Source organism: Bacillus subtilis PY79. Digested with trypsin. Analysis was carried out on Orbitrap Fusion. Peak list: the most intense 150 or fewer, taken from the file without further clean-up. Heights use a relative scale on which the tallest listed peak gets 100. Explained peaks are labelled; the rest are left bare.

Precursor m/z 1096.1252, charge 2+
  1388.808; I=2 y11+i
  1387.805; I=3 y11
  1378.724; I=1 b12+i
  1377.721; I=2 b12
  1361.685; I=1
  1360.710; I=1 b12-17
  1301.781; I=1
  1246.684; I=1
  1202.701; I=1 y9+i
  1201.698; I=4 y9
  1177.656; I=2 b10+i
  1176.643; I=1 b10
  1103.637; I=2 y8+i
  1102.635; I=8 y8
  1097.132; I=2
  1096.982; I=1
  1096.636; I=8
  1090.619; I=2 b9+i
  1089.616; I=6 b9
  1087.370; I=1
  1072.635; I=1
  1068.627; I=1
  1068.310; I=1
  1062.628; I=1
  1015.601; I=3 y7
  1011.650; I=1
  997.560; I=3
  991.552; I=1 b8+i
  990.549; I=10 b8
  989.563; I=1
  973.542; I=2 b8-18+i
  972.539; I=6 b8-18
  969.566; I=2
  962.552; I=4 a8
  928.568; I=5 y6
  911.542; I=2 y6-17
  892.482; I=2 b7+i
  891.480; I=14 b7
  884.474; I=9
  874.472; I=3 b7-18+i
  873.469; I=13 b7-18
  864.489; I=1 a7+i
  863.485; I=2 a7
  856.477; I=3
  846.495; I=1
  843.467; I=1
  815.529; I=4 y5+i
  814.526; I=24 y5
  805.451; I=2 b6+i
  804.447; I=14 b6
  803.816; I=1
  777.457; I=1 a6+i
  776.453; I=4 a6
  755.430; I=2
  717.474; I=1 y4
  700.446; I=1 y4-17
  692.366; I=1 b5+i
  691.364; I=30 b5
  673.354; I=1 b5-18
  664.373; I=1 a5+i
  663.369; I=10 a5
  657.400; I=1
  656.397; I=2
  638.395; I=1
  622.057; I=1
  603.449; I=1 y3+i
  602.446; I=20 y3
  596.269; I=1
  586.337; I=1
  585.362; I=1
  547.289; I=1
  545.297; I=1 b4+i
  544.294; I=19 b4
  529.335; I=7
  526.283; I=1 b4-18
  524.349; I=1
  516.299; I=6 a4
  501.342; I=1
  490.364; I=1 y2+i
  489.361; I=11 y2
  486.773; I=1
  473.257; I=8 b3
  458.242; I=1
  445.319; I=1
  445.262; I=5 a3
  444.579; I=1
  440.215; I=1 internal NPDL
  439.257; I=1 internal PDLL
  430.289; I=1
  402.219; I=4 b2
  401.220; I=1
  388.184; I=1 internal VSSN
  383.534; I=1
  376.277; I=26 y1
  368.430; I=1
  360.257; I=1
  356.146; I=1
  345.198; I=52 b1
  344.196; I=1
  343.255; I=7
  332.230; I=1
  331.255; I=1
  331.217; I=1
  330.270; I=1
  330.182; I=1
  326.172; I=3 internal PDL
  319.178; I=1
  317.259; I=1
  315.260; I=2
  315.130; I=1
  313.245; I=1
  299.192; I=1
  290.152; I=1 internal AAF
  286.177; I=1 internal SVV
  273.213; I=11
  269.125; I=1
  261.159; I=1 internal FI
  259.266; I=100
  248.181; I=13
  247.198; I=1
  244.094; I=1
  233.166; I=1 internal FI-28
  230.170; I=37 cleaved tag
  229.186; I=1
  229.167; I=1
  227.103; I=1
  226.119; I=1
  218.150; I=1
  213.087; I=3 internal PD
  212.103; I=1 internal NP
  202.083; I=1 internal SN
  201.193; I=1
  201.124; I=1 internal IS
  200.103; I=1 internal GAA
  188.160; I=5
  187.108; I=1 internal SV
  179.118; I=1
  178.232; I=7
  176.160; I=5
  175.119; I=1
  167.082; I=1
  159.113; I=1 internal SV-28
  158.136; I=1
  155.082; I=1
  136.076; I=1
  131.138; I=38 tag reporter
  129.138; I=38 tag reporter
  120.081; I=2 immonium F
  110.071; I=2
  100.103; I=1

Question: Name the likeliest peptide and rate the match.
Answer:
#1 (+229.16)-N(+0.98)GAAFISVVSSNPDLLK(+229.16) (0.99)